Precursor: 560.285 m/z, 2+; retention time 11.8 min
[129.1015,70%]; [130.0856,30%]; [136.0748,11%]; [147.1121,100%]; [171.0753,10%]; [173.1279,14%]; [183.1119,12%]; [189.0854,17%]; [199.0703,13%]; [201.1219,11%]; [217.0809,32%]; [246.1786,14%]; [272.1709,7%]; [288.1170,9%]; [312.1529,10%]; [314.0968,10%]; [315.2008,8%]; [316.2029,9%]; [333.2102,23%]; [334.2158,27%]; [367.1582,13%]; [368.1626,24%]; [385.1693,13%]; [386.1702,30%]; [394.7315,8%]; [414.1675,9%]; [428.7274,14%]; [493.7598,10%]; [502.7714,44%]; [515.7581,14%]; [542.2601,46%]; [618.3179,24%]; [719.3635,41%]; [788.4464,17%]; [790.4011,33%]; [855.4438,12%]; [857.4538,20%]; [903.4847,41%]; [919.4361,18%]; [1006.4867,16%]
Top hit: LSEATGSTTPR
Assignment confidence: 0.99
Modified residues: none | Formula: C45H78N14O19 | Intensity explained: 22% | Bonds covered: 6 of 10
Peak identities: y2 +PR = 272.1709, y6 = 618.3179, y7 +T = 719.3635, y8 +A = 790.4011, y9 +E = 919.4361, y10 +S = 1006.4867, b2 +LS = 201.1219, b2-H2O = 183.1119, b3-H2O = 312.1529, a2 = 173.1279, internal SEA = 288.1170

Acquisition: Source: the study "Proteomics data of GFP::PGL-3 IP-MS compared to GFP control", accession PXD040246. The sample was taken from Caenorhabditis elegans. For digestion, trypsin was used. MS/MS on Orbitrap Exploris 480, fragmentation by HCD.